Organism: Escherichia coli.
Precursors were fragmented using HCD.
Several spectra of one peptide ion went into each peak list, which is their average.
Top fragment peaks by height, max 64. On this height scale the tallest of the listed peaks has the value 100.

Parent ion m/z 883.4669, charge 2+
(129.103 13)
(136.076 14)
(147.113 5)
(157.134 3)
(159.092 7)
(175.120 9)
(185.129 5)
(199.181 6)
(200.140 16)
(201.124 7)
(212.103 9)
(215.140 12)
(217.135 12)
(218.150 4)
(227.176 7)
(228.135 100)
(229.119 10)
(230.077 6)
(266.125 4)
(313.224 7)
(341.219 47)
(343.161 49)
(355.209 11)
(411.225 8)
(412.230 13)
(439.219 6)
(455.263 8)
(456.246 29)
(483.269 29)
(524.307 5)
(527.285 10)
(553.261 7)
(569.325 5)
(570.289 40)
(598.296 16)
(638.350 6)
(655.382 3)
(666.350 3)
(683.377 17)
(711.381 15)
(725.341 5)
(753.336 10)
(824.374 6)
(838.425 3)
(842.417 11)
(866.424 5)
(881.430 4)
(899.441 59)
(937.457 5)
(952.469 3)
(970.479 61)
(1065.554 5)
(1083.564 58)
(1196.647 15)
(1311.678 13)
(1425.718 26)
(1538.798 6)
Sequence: [Carbamyl]-AIINDILAGMLDAGHAK
Match probability: 99%
Could also be: none
Modifications: carbamylation on the N-terminus; Formula: C76H128N22O24S; Explained intensity: 84%; Bond coverage: 15 of 16; Protein match: UDP-N-acetylmuramoyl-L-alanyl-D-glutamate--2,6-diaminopimelate ligase (murE, P22188)
Annotation: 129.103 is y1-H2O; 147.113 is y1; 157.134 is LA-CO internal; 185.129 is LA internal; 199.181 is II-CO internal; 200.140 is a2; 201.124 is y2-NH3; 218.150 is y2; 227.176 is II internal; 228.135 is b2; 229.119 is DI internal; 230.077 is ND internal; 266.125 is AGH internal; 313.224 is a3; 341.219 is b3; 343.161 is IND internal; 355.209 is y3; 412.230 is y4; 455.263 is b4; 456.246 is IIND internal; 483.269 is y5; 553.261 is b5-NH3; 570.289 is b5; 598.296 is y6; 655.382 is a6; 666.350 is b6-NH3; 683.377 is b6; 711.381 is y7; 842.417 is y8; 881.430 is y9-H2O; 899.441 is y9; 952.469 is y10-H2O; 970.479 is y10; 1065.554 is y11-H2O; 1083.564 is y11; 1196.647 is y12; 1311.678 is y13; 1425.718 is y14; 1538.798 is y15